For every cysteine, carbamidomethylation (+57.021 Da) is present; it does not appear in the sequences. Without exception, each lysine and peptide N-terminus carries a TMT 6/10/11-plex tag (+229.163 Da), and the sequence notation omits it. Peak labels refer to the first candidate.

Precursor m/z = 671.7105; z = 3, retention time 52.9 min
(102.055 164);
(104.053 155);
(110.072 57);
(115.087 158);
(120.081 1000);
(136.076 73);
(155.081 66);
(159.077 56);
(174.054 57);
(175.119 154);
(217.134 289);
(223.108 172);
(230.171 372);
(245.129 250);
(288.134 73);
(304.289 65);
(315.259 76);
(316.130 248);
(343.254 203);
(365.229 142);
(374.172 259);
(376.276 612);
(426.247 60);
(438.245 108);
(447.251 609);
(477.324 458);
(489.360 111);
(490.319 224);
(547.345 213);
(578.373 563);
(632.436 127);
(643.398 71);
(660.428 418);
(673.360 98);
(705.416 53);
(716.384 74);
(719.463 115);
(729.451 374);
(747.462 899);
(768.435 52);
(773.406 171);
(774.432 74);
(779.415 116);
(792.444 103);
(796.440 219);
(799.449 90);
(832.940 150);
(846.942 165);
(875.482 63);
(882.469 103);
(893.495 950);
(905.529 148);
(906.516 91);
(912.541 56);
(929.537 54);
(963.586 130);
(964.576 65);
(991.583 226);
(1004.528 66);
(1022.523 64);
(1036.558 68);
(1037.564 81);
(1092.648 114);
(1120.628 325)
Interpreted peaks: 102.055: Imm-E | 120.081: Imm-F | 217.134: PF-CO internal | 230.171: tag ion | 245.129: PF internal | 288.134: PW(diox)-CO internal | 315.259: a1 | 316.130: PW(diox) internal | 343.254: b1 | 374.172: PFE internal | 376.276: y1 | 438.245: y5-H2O++ | 447.251: y5++ | 477.324: y2 | 490.319: b2 | 547.345: b3 | 578.373: y3 | 632.436: a4 | 660.428: b4 | 719.463: a5 | 729.451: b5-H2O | 747.462: b5 | 779.415: y4-NH3 | 796.440: y4 | 875.482: y5-H2O | 893.495: y5 | 963.586: a7 | 991.583: b7 | 1004.528: y6-H2O | 1120.628: b8
Best hit: LFGLSPFEPW(diox)TTK 0.90
Explained intensity: 75%; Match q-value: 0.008; Measured neutral mass: 2012.110 Da

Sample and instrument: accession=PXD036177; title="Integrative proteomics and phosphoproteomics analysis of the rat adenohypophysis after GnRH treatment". The sample was taken from Rattus norvegicus. The sample: material: adenohypophysis; multiplexed conditions: negative control and GnRH (gonadorelin) treated. Enzyme: trypsin. The instrument in this experiment was Q Exactive HF; ions were fragmented by HCD.